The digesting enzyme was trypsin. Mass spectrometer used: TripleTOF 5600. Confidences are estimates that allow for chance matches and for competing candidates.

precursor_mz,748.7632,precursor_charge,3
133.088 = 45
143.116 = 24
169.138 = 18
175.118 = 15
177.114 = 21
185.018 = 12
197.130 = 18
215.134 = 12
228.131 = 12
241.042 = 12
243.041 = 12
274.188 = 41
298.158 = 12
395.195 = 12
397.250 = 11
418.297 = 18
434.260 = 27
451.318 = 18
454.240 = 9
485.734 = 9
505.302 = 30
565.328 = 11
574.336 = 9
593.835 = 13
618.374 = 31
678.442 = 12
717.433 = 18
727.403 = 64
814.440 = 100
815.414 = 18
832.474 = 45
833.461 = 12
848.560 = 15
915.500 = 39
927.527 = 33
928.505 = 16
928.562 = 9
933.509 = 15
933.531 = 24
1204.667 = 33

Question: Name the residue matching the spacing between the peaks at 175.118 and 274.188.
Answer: Here the gap is 99.070, a match for valine (V) with its residue mass of 99.068.

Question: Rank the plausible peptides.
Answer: [+304.2054]-EALVDTLTGILSPVQEVR - 99%

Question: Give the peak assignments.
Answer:
- 175.118: y1
- 274.188: y2
- 727.403: y6
- 814.440: y7
- 927.527: y8
- 434.260: b1
- 505.302: b2
- 618.374: b3
- 717.433: b4
- 832.474: b5
- 933.509: b6
- 1204.667: b9
- 915.500: b6-18
- 228.131: int VQ

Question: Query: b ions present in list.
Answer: b1, b2, b3, b4, b5, b6 and b9.